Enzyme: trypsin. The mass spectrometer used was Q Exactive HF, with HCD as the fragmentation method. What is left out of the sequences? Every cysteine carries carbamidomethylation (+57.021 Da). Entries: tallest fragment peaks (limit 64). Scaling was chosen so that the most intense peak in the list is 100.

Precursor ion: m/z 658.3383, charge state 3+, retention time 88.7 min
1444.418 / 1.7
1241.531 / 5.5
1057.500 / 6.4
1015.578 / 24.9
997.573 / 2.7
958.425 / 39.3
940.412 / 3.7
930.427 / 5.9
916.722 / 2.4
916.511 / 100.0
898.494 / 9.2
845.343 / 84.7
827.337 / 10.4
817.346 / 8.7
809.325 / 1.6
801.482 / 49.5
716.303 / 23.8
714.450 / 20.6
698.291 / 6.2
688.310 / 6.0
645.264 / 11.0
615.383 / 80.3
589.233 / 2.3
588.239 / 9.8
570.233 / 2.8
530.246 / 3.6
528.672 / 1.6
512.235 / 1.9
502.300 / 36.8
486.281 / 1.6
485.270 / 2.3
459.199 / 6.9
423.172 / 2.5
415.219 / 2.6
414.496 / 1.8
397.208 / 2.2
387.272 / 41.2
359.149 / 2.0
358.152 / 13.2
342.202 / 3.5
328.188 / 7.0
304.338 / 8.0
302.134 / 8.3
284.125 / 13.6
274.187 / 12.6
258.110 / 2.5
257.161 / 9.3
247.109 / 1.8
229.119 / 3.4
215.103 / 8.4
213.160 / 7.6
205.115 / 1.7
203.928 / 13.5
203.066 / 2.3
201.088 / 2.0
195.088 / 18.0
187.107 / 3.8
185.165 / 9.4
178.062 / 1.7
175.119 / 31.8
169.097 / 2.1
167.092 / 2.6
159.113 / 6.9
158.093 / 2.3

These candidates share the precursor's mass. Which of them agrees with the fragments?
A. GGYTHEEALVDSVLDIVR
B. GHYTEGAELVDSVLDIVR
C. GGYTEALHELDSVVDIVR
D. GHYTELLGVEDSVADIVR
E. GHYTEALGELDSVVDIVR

Best fit: B
How many b and y ions does each candidate match? 14 for A, 19 for B, 6 for C, 8 for D and 10 for E.

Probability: 99%
What each peak is: y(1)-NH3 = 158.09 | int SV-CO = 159.11 | a(2) = 167.09 | int SV-H2O = 169.10 | y(1) = 175.12 | int LV-CO = 185.17 | int SV = 187.11 | b(2) = 195.09 | int AE = 201.09 | int DS = 203.07 | int LV = 213.16 | int VD = 215.10 | int LD = 229.12 | y(2)-NH3 = 257.16 | int EGA = 258.11 | y(2) = 274.19 | int VDS-H2O = 284.13 | int VDS = 302.13 | int LVD = 328.19 | int ELV = 342.20 | b(3) = 358.15 | y(3) = 387.27 | int LVDS = 415.22 | b(8)++ = 423.17 | b(4) = 459.20 | y(4)-NH3 = 485.27 | y(4) = 502.30 | b(5)-H2O = 570.23 | b(5) = 588.24 | y(5) = 615.38 | b(6) = 645.26 | b(7)-H2O = 698.29 | y(6) = 714.45 | b(7) = 716.30 | y(7) = 801.48 | a(8) = 817.35 | b(8)-H2O = 827.34 | b(8) = 845.34 | y(8)-H2O = 898.49 | y(8) = 916.51 | a(9) = 930.43 | b(9)-H2O = 940.41 | b(9) = 958.43 | y(9)-H2O = 997.57 | y(9) = 1015.58 | b(10) = 1057.50